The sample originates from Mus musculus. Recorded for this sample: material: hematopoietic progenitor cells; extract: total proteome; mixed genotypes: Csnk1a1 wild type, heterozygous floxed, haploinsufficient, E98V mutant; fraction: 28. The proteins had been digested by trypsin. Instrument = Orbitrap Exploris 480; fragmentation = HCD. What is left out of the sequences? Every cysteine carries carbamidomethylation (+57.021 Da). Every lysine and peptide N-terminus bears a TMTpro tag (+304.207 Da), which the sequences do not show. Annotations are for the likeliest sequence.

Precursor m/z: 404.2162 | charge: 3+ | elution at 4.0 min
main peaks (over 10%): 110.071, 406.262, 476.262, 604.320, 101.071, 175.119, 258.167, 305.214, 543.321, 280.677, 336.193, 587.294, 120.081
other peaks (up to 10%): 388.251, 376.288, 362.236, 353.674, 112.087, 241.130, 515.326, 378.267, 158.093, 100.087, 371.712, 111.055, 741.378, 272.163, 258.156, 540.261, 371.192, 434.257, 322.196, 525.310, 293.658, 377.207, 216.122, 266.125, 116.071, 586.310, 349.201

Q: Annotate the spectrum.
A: 175.119 -> y1+ +R | 540.261 -> y4+ +AFM[+15.9949] | 406.262 -> b1+ +T | 543.321 -> b2+ +H | 272.163 -> b2++ | 336.193 -> b3++ +Q | 371.712 -> b4++ +A | 158.093 -> y1-NH3+ | 258.156 -> y2-CH4SO+ | 476.262 -> y4-CH4SO+ | 604.320 -> y5-CH4SO+ | 741.378 -> y6-CH4SO+ | 525.310 -> b2-H2O+ | 378.267 -> a1+ | 515.326 -> a2+ | 266.125 -> int. HQ | 101.071 -> Imm-Q | 110.071 -> Imm-H | 112.087 -> Imm-R-NH3 | 120.081 -> Imm-F | 305.214 -> whole tag

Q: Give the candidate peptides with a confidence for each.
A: {"THQAFM[+15.9949]R": "98%"}

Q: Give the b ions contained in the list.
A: b1, b2, b3 and b4.

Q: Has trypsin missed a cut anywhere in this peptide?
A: Count: 0.